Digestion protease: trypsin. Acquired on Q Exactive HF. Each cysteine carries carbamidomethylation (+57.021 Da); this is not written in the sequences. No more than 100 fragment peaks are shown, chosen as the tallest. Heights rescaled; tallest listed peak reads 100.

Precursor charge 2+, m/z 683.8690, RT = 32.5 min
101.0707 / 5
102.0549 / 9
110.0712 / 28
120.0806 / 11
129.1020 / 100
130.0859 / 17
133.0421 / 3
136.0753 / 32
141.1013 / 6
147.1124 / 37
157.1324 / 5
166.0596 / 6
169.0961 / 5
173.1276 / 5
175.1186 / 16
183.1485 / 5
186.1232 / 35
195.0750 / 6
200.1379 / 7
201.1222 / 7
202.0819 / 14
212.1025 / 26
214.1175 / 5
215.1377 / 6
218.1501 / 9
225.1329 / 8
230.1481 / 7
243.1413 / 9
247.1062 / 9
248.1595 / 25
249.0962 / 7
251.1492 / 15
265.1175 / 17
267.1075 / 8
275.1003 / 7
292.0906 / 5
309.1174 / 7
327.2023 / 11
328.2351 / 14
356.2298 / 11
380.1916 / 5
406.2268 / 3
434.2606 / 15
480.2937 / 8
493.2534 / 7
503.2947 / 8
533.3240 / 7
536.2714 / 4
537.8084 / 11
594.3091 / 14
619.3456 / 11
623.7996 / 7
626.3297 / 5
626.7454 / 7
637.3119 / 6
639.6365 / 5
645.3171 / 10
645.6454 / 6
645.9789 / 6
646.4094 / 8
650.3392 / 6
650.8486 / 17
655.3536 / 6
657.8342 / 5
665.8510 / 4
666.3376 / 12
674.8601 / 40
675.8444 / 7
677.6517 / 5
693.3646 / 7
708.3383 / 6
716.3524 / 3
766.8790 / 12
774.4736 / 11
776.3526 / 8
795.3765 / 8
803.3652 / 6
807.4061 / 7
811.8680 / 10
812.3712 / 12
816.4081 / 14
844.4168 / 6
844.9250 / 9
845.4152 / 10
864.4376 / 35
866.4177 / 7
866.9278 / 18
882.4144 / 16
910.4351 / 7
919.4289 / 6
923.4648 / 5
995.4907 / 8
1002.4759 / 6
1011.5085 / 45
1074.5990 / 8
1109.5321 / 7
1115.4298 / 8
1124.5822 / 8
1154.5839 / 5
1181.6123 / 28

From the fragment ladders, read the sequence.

Precursor neutral mass is 1365.723 Da (m/z 683.8690, charge state 2+).

y series (read from the C-terminus; start 19.018, water plus a proton):
y1 147.1124: +128.0946 = K
y2 218.1501: +71.0377 = A
y4 406.2268: +188.0767 = a gap that could be G + M, or S + T
y5 493.2534: +87.0266 = S
y6 594.3091: +101.0557 = T
y7 693.3646: +99.0555 = V
y8 807.4061: +114.0415 = N
y9 864.4376: +57.0315 = G
y10 1011.5085: +147.0709 = F
y11 1124.5822: +113.0737 = L/I
y12 1181.6123: +57.0301 = G
Last y ion to whole peptide (MH+): 185.12 = a gap that could be G + K

Start at 1.007 (a proton) and follow the b series from the N-terminus:
b2 186.1232: +185.1159 = a gap that could be G + K
b3 243.1413: +57.0181 = G
b4 356.2298: +113.0885 = L/I
b5 503.2947: +147.0649 = F

That gives <185.1159>GLFGNVTS<188.0767>AK; these steps do not settle the rest. L stands for leucine or isoleucine, which have the same mass.

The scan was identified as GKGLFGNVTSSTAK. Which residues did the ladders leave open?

185.1159 = GK (calculated 185.116)
188.0767 = ST (calculated 188.080)
Its calculated mass is 1365.725 Da, and the precursor gives 1365.723.

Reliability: 0.99
Interpreted peaks:
| m/z | ion |
|---|---|
| 129.1020 | y1-H2O |
| 1011.5085 | y10 |
| 674.8601 | precursor-H2O++ |
| 147.1124 | y1 |
| 864.4376 | y9 |
| 186.1232 | b2 |
| 1181.6123 | y12 |
| 130.0859 | y1-NH3 |
| 594.3091 | y6 |
| 328.2351 | a4 |
| 120.0806 | F immonium |
| 356.2298 | b4 |
| 218.1501 | y2 |
| 243.1413 | b3 |
| 503.2947 | b5 |
| 1124.5822 | y11 |
| 225.1329 | b3-H2O |
| 807.4061 | y8 |
| 693.3646 | y7 |
| 201.1222 | y2-NH3 |
| 200.1379 | y2-H2O |
| 493.2534 | y5 |
| 655.3536 | y13++ |
| 169.0961 | b2-NH3 |
| 406.2268 | y4 |